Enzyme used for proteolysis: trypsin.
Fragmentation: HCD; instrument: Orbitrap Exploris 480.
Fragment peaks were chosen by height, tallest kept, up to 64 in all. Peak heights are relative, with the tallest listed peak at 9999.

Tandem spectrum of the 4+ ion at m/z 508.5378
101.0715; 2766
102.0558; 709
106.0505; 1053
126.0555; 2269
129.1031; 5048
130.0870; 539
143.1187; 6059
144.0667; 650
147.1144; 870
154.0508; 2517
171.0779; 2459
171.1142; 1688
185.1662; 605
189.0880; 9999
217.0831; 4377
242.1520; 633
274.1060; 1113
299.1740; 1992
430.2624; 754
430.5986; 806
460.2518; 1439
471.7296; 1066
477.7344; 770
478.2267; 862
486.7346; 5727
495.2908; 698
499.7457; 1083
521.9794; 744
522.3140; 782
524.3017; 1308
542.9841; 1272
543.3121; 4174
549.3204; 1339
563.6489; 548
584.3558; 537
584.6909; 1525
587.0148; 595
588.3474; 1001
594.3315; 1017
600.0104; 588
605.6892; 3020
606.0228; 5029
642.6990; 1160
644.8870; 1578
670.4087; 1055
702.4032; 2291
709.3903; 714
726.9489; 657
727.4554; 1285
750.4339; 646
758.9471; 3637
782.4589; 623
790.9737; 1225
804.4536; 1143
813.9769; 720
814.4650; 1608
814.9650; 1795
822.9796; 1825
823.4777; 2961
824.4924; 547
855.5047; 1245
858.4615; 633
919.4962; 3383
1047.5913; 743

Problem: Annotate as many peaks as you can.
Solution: y1 +K at 147.1144 | y5 at 594.3315 | y8 +PLD at 919.4962 | y8^2 at 460.2518 | y9 +K at 1047.5913 | y9^2 at 524.3017 | y10^2 +K at 588.3474 | y11^2 +L at 644.8870 | y11^3 at 430.2624 | y12^2 +D at 702.4032 | y13^2 +L at 758.9471 | y14^2 +Q at 822.9796 | y16^3 +GL at 605.6892 | b2 +SE at 217.0831 | b3 +G at 274.1060 | y1-H2O at 129.1031 | y1-NH3 at 130.0870 | y12-CH4SO^2 at 670.4087 | y13-CH4SO^2 at 726.9489 | y13-NH3^2 at 750.4339 | y14-CH4SO^2 at 790.9737 | y14-H2O^2 at 813.9769 | y14-NH3^2 at 814.4650 | a2 at 189.0880 | int GLQ at 299.1740 | Q immonium at 101.0715 | E immonium at 102.0558 | y11^3+i at 430.5986 | y16^3+i at 606.0228 | y14-NH3^2+i at 814.9650 | y14^2+i at 823.4777

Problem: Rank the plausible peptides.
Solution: SEGLQLDLKKPLDKM[+15.9949]TAK
Posterior probability: 99%

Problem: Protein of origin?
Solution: Rho termination protein (C3Y92_02105, A0A4P6HXV5, Solidesulfovibrio carbinolicus), residues 2 to 19.

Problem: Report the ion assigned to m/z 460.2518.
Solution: The peak at m/z 460.2518 belongs to y8^2, i.e. the last 8 residues (PLDKMTAK), charge 2+.

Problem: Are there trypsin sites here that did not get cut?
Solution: The peptide has 2, after K9 and K14.